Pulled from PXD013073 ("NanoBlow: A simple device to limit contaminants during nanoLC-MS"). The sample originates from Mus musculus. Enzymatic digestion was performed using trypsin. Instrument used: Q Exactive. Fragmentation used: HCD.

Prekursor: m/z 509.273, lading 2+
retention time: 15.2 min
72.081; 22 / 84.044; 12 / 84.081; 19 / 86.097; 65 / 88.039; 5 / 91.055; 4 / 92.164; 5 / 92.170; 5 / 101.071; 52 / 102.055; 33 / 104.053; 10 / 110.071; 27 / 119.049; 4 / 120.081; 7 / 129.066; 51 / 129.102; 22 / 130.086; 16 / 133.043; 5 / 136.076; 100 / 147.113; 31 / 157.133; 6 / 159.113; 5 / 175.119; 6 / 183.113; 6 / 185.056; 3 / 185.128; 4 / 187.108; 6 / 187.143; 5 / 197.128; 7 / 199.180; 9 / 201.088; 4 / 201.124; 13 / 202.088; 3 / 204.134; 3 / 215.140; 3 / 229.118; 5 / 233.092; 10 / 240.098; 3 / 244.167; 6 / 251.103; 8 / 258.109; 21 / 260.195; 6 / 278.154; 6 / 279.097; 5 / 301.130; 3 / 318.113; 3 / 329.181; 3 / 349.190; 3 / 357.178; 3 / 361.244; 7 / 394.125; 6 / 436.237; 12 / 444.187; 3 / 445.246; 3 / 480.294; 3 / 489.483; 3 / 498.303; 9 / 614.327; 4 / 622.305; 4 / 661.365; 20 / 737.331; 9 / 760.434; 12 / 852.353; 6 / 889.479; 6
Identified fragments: 147.113 (y1), 260.195 (y2), 361.244 (y3), 498.303 (y4), 661.365 (y5), 760.434 (y6), 889.479 (y7), 445.246 (y7 2+), 129.066 (b2), 258.109 (b3), 357.178 (b4), 129.102 (y1-H2O), 130.086 (y1-NH3), 480.294 (y4-H2O), 436.237 (y7-H2O 2+), 240.098 (b3-H2O), 101.071 (a2), 329.181 (a4), 187.143 (internal-TL-CO), 197.128 (internal-TL-H2O), 201.088 (internal-AE), 201.124 (internal-EV-CO), 215.140 (internal-TL), 229.118 (internal-EV), 301.130 (internal-YH), 72.081 (imm. V), 84.044 (imm. E-H2O), 84.081 (imm. K-NH3), 86.097 (imm. L/I), 102.055 (imm. E), 110.071 (imm. H), 136.076 (imm. Y)
Call: GAEVYHTLK - confident, 99%
Elemental formula: C46H72N12O14 | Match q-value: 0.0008 | Protein: Gamma-enolase (Eno2, P17183) | Species: Mus musculus | Precursor neutral mass: 1016.531 Da | Residues the ladder does not order: G1-A2